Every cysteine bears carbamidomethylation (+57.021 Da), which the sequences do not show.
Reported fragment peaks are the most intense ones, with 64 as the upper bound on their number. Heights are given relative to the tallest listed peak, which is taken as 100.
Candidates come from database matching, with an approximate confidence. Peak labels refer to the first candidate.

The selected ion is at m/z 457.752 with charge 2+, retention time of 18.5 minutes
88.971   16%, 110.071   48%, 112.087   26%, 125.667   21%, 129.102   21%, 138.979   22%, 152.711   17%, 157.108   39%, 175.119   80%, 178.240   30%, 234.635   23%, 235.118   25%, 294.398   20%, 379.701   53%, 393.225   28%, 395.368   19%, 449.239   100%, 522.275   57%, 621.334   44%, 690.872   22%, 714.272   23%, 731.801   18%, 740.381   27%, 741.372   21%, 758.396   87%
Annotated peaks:
175.119,y1
393.225,y3
621.334,y5
758.396,y6
379.701,y6++
522.275,b4
740.381,b6
157.108,y1-H2O
741.372,y6-NH3
449.239,parent-NH3++
110.071,immonium H
112.087,immonium R-NH3
Suggested sequence: RHVEFAR, probability 98%
Chemical formula: C40H63N15O10 | Intensity explained: 69% | Bond coverage: 4 of 6 | Observed mass: 913.489 Da | Order taken from the database: V3-E4, F5-A6

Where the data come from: The material is from Prevotella intermedia ATCC 25611 = DSM 20706. Sample details: strain: ATCC 25611. The digestion used trypsin. The instrument was Orbitrap Fusion Lumos.